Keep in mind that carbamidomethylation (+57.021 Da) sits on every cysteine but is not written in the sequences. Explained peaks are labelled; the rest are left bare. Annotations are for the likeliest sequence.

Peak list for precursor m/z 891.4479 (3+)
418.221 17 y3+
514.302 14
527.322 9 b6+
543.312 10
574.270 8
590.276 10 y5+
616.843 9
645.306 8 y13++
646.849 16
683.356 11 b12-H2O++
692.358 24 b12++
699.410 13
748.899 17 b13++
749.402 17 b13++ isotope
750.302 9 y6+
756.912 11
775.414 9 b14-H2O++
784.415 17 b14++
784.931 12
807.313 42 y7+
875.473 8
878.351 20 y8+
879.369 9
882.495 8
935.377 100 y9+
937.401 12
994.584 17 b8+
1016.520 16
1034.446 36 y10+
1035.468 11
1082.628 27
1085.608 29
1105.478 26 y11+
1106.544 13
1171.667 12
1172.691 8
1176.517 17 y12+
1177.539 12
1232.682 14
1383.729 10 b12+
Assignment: AALGTLLK[+226.0776]GTCALAAVGAGCGDGWR
ID confidence: strong, 85%
Alternatives: other, very weak, 15%
Molecular formula: C114H186N34O34S3 | Calculated monoisotopic mass: 2671.3033 Da | Mass error: +7.0 ppm | Source protein: Iron-sulfur cluster-binding protein, Rieske family (MXAN_6572, Q1CY29) | Location: 5-29 | Stretches of unproven order: A1-L6, L7-K8, G9-A12, G21-D22, G23-R25

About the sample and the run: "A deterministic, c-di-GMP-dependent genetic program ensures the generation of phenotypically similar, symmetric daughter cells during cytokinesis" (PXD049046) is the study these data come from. Sample source (organism): Myxococcus xanthus. The protease here was trypsin. Tandem mass spectra were obtained on Orbitrap Exploris 480 by means of HCD fragmentation.